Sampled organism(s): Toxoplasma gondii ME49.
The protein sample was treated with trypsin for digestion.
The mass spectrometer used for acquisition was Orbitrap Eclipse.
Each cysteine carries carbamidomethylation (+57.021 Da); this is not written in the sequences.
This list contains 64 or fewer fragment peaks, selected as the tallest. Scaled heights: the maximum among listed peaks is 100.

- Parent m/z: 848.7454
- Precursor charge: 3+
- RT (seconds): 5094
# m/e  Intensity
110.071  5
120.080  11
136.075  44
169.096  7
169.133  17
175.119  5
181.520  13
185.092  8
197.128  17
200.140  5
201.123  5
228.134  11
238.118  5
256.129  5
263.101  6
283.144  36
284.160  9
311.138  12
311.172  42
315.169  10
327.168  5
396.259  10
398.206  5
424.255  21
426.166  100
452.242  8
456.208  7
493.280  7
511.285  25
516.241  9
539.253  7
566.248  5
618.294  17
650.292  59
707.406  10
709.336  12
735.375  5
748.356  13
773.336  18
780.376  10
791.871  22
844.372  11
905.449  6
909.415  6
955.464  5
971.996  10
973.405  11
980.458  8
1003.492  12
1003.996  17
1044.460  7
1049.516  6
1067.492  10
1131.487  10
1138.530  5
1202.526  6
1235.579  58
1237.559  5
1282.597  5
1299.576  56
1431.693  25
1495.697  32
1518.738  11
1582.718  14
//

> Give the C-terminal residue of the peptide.
The residue is arginine (R).

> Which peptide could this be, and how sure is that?
YFDLPVNISPVPASAEAGAEHGM(ox)R - almost certain, 99%

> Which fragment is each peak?
H immonium 110.071 | F immonium 120.080 | Y immonium 136.075 | int. PA 169.096 | int. PV-CO 169.133 | y1+ 175.119 | int. SP 185.092 | int. PV 197.128 | int. NI-CO 200.140 | int. IS 201.123 | int. NI 228.134 | int. PAS-H2O 238.118 | int. PAS 256.129 | int. FD 263.101 | a2+ 283.144 | int. SPV 284.160 | b2+ 311.138 | int. PVN 311.172 | int. NIS 315.169 | int. PASA 327.168 | int. LPVN 424.255 | b3+ 426.166 | int. PASAE 456.208 | int. PVNIS 511.285 | y4+ 516.241 | b4+ 539.253 | y11++ 566.248 | b5-H2O+ 618.294 | y13++ 650.292 | y7-CH4SO+ 709.336 | b6+ 735.375 | y15++ 748.356 | y7+ 773.336 | y8-CH4SO+ 780.376 | y16++ 791.871 | y8+ 844.372 | y9-CH4SO+ 909.415 | y9+ 973.405 | y10-CH4SO+ 980.458 | y20++ 1003.492 | y20++ isotope 1003.996 | y10+ 1044.460 | y11-CH4SO+ 1067.492 | y11+ 1131.487 | y12-CH4SO+ 1138.530 | y12+ 1202.526 | y13-CH4SO+ 1235.579 | y13+ 1299.576 | y15-CH4SO+ 1431.693 | y15+ 1495.697 | y16-CH4SO+ 1518.738 | y16+ 1582.718

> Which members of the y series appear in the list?
y1, y4, y7, y8, y9, y10, y11, y12, y13, y15, y16 and y20.

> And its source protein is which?
Nrap protein (TGME49_207720, S8GKT4), residues 1064 to 1087.

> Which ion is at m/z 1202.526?
The m/z 1202.526 peak is y12+, meaning the last 12 residues (ASAEAGAEHGMR), charge 1+.